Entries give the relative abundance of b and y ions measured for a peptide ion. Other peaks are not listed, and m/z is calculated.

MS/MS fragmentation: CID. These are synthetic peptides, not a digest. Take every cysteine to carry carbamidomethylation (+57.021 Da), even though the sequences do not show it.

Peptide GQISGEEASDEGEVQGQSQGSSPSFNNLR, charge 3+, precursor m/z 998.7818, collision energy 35
288.20 3 y2
299.17 3 b3
386.20 3 b4
402.25 3 y3
424.22 9 y7²⁺
467.74 10 y8²⁺
511.26 1 y9²⁺
516.29 13 y4
572.27 9 b6
603.80 4 y11²⁺
647.31 16 y12²⁺
663.36 17 y5
701.31 13 b7
711.34 9 y13²⁺
739.85 48 y14²⁺
750.39 12 y6
772.35 28 b8
803.88 74 y15²⁺
847.44 100 y7
853.42 33 y16²⁺
859.38 16 b9
917.94 13 y17²⁺
934.47 81 y8
946.45 35 y18²⁺
974.41 32 b10
1010.97 4 y19²⁺
1021.51 14 y9
1068.48 25 y20²⁺
1078.53 54 y10
1103.45 29 b11
1112.00 33 y21²⁺
1147.52 23 y22²⁺
1160.47 13 b12
1206.59 10 y11
1212.04 13 y23²⁺
1276.56 4 y24²⁺
1289.51 30 b13
1293.62 13 y12
1305.07 19 y25²⁺
1348.59 39 y26²⁺
1388.58 25 b14
1405.13 6 y27²⁺
1478.70 6 y14
1516.64 28 b15
1573.66 7 b16
1701.72 14 b17
1788.75 3 b18
1916.81 1 b19

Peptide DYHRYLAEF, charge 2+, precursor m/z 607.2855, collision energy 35
295.13 2 y2
366.17 3 y3
368.16 3 b5²⁺
416.16 6 b3
424.71 11 b6²⁺
460.22 18 b7²⁺
468.24 27 y7²⁺
524.75 100 b8²⁺
549.77 20 y8²⁺
572.26 6 b4
642.31 2 y5
735.32 5 b5
798.41 11 y6
848.40 21 b6
919.44 20 b7
935.47 5 y7
1048.48 6 b8

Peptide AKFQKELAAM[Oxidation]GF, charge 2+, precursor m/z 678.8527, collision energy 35
200.14 10 b2
223.11 5 y2
347.21 21 b3
370.14 48 y3
423.25 12 b7²⁺
441.18 38 y4
458.77 7 b8²⁺
475.27 12 b4
494.28 21 b9²⁺
512.22 60 y5
567.80 100 b10²⁺
579.29 17 y10²⁺
596.31 88 b11²⁺
603.36 33 b5
625.30 29 y6
643.33 38 y11²⁺
732.40 19 b6
754.34 12 y7
845.49 95 b7
882.44 43 y8
916.53 100 b8
987.56 76 b9
1010.50 29 y9
1134.60 2 b10
1157.57 93 y10

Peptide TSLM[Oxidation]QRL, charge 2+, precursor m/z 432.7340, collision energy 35
132.10 2 y1
189.09 20 b2
282.15 2 y4²⁺
288.20 16 y2
302.17 12 b3
338.69 100 y5²⁺
367.19 42 b6²⁺
382.21 17 y6²⁺
416.26 41 y3
449.21 11 b4
563.30 63 y4
577.27 2 b5
676.38 57 y5
733.37 3 b6
763.41 6 y6

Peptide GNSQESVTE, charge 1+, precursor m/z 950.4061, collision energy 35
387.16 1 b4
435.21 3 y4
516.20 16 b5
564.25 7 y5
603.24 8 b6
692.31 3 y6
702.31 100 b7
779.34 12 y7
803.35 61 b8
893.38 7 y8

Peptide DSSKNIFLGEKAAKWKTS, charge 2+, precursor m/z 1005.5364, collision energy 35
335.19 4 y3
418.19 2 b4
521.27 7 y4
532.24 4 b5
609.85 2 y11²⁺
645.32 10 b6
649.37 9 y5
681.36 2 b13²⁺
683.38 1 y12²⁺
720.40 9 y6
745.40 5 b14²⁺
791.44 10 y7
792.39 10 b7
796.94 5 y14²⁺
838.44 26 b15²⁺
860.99 5 y15²⁺
902.49 100 b16²⁺
904.51 14 y16²⁺
905.47 14 b8
919.54 14 y8
948.02 76 y17²⁺
953.02 41 b17²⁺
962.49 8 b9
1048.58 4 y9
1091.54 8 b10
1105.60 24 y10
1218.68 14 y11
1219.63 15 b11
1290.67 7 b12
1361.71 13 b13
1365.75 19 y12
1478.84 7 y13
1489.80 23 b14
1592.88 6 y14
1675.88 7 b15

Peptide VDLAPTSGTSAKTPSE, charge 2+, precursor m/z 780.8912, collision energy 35
235.09 2 y2
328.19 13 b3
332.15 29 y3
399.22 19 b4
433.19 16 y4
496.28 5 b5
561.29 18 y5
564.80 2 b12²⁺
581.78 54 y12²⁺
597.32 4 b6
615.32 2 b13²⁺
617.30 26 y13²⁺
632.33 9 y6
663.85 2 b14²⁺
673.84 18 y14²⁺
684.36 6 b7
707.36 19 b15²⁺
719.36 13 y7
731.36 6 y15²⁺
741.38 5 b8
820.40 6 y8
842.43 6 b9
877.43 15 y9
929.46 5 b10
964.46 12 y10
1000.49 11 b11
1065.51 3 y11
1128.59 17 b12
1162.56 100 y12
1229.64 56 b13
1233.60 8 y13

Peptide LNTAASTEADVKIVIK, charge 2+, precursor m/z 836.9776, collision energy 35
260.20 8 y2
329.18 15 b3
359.27 20 y3
400.22 8 b4
443.29 3 y8²⁺
471.26 10 b5
472.35 48 y4
507.81 7 y9²⁺
558.29 8 b6
600.44 31 y5
601.31 18 b12²⁺
601.85 54 y11²⁺
637.37 21 y12²⁺
657.85 21 b13²⁺
659.34 18 b7
672.89 38 y13²⁺
699.51 56 y6
707.38 16 b14²⁺
723.41 93 y14²⁺
763.92 30 b15²⁺
780.44 41 y15²⁺
788.38 39 b8
814.54 93 y7
859.42 7 b9
885.58 54 y8
974.44 18 b10
1014.62 43 y9
1073.51 26 b11
1115.67 51 y10
1201.61 15 b12
1202.70 100 y11
1273.74 64 y12
1314.69 23 b13
1344.77 15 y13
1413.76 44 b14
1445.82 5 y14
1526.84 52 b15

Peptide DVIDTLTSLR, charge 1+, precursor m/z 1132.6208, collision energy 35
375.24 1 y3
476.28 2 y4
544.26 4 b5
589.37 3 y5
657.35 2 b6
690.41 100 y6
758.39 2 b7
805.44 4 y7
918.53 2 y8
1017.59 65 y9

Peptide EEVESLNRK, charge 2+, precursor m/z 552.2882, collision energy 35
259.09 27 b2
309.19 7 y5²⁺
358.16 7 b3
373.71 13 y6²⁺
417.26 27 y3
423.25 100 y7²⁺
479.24 13 b8²⁺
487.20 27 b4
530.34 33 y4
617.37 87 y5
746.42 67 y6
845.48 33 y7
957.46 13 b8

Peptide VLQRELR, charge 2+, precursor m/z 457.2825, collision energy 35
175.12 14 y1
213.16 4 b2
288.20 100 y2
341.22 2 b3
351.21 2 y5²⁺
370.23 2 b6²⁺
407.75 8 y6²⁺
417.25 5 y3
497.32 7 b4
573.35 2 y4
626.36 95 b5
701.41 1 y5
739.45 15 b6

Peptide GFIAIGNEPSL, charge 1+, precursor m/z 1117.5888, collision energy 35
316.19 3 y3
389.22 4 b4
445.23 1 y4
502.30 7 b5
559.27 6 y5
616.29 19 y6
673.37 4 b7
729.38 36 y7
800.41 19 y8
802.41 100 b8
899.46 4 b9
913.50 7 y9
986.49 15 b10

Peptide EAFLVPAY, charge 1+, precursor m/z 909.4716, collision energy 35
348.16 5 b3
350.17 14 y3
449.24 4 y4
461.24 15 b4
560.31 100 b5
657.36 2 b6
709.39 2 y6
728.40 10 b7